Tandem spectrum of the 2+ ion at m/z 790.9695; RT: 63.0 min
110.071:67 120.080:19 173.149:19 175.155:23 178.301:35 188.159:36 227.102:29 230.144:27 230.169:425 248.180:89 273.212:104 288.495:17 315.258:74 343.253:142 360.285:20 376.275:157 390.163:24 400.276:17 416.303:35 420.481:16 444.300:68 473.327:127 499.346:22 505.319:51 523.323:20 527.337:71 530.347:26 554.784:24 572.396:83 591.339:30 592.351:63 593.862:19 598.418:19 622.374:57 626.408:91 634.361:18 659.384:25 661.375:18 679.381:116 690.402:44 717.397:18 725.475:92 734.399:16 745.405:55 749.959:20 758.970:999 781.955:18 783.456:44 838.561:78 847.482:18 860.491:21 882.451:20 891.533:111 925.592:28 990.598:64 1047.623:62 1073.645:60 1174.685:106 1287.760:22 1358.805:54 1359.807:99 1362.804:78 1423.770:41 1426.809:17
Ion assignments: y1 +K(+229.16) (376.28), y2 +E (505.32), y3 +S (592.35), y4 +S (679.38), y6 +VL (891.53), y7 +V (990.60), b1 +(+229.16)-L (343.25), b2 +T (444.30), b3 +M(+15.99) (591.34), b4 +V (690.40), y4-H2O (661.38), y8-CH4SO (1073.65), y9-CH4SO (1174.69), b3-CH4SO (527.34), b4-CH4SO (626.41), b5-CH4SO (725.48), b6-CH4SO (838.56), b7-CH4SO (925.59), a1 (315.26), a2 (416.30), p-CH4SO 2+ (758.97), p-H2O 2+ (781.96), cleaved tag (230.17)
Top candidate: (+229.16)-LTM(+15.99)VVLSSEK(+229.16)
ID confidence: confident, 99%
Close rivals: -
Modifications: a TMT 6/10/11-plex tag on the N-terminus, oxidation on M3 and a TMT 6/10/11-plex tag on K10 | Formula: C64[13C]8H127N13[15N]2O21S | Precursor error: -1.0 ppm | Matched intensity: 65% | Bond coverage: 8 of 9 | Order not fixed by the main ion series: V5-L6

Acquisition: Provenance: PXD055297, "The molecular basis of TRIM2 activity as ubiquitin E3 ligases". Species in the dataset: Homo sapiens and Mus musculus. For digestion, trypsin was used. Fragmentation | HCD.